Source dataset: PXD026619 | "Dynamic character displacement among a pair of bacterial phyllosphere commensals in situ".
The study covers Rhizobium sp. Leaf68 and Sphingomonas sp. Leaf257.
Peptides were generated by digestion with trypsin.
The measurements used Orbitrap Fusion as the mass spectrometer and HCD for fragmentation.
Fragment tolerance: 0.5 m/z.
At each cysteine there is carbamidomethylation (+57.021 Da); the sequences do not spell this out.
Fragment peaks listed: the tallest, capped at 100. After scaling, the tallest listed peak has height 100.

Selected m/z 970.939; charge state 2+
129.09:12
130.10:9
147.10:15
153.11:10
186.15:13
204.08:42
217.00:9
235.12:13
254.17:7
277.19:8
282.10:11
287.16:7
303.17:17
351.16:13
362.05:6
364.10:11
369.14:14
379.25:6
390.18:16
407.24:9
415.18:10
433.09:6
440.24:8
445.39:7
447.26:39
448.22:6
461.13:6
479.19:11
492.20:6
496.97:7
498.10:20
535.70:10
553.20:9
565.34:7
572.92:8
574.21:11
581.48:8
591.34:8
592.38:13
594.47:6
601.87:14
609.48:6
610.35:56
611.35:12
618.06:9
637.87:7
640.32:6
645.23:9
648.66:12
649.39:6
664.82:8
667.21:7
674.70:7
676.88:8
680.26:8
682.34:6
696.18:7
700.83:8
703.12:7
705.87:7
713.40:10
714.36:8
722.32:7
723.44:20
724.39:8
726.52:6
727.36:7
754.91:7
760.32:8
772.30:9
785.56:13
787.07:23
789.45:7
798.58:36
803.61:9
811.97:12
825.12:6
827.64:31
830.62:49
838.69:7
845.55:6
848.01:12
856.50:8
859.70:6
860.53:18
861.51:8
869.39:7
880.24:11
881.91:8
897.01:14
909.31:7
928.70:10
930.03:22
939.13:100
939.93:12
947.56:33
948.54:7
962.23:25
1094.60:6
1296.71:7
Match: (-17.03)-QAVSM(+15.99)EDSFSHIYGSVGK (99%)
PTMs: cyclisation to pyroglutamate on the N-terminus and oxidation on M5 | Molecular formula: C84H125N21O30S | Backbone bonds with an ion: 15 of 17 | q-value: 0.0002 | Neutral mass: 1939.863 Da
Peak labels:
610.35,y6+
830.62,y15++
204.08,y2+
447.26,y5+
947.56,y9+
787.07,y14++
723.44,y7+
860.53,y8+
303.17,y3+
390.18,y4+
147.10,y1+
369.14,b4+
351.16,b4-H2O+
186.15,y2-H2O+
129.09,y1-H2O+
611.35,y6+ M+1
282.10,b3+
713.40,y13++
645.23,b6+
861.51,y8+ M+1
591.34,y11++
724.39,y7+ M+1
760.32,b7+
254.17,a3+
948.54,y9+ M+1
1296.71,y12+
1094.60,y10+
448.22,y5+ M+1